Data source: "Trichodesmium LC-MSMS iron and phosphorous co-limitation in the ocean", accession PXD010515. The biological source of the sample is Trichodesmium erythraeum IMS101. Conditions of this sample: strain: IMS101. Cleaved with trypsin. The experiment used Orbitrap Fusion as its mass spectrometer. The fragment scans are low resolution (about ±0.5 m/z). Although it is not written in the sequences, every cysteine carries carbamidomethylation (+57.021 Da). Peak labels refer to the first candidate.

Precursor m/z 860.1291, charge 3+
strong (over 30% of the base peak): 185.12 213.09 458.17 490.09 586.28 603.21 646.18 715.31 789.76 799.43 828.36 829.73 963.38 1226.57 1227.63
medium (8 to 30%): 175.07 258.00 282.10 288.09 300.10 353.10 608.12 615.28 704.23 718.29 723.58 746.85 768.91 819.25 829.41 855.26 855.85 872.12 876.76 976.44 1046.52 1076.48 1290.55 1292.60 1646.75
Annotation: 175.07 [y1], 458.17 [y4], 586.28 [y5], 715.31 [y6], 828.36 [y7], 1046.52 [y9], 1290.55 [y11], 718.29 [y13^2], 746.85 [y14^2], 855.26 [y16^2], 789.76 [y23^3], 213.09 [b2], 300.10 [b3], 282.10 [b3-H2O], 185.12 [a2]
Top candidate: IVSVAANTIFAGGSPM[Oxidation]AFLEKPSVR
ID confidence: 99%
Chemical formula: C116H188N30O34S; Theoretical neutral mass: 2577.3625 Da; Error: +1.2 ppm; Bond coverage: 12 of 24; Protein match: Phycobiliprotein ApcE (Tery_2210, Q112Y5); Location: 67-91; Protein's organism: Trichodesmium erythraeum; Observed mass: 2577.365 Da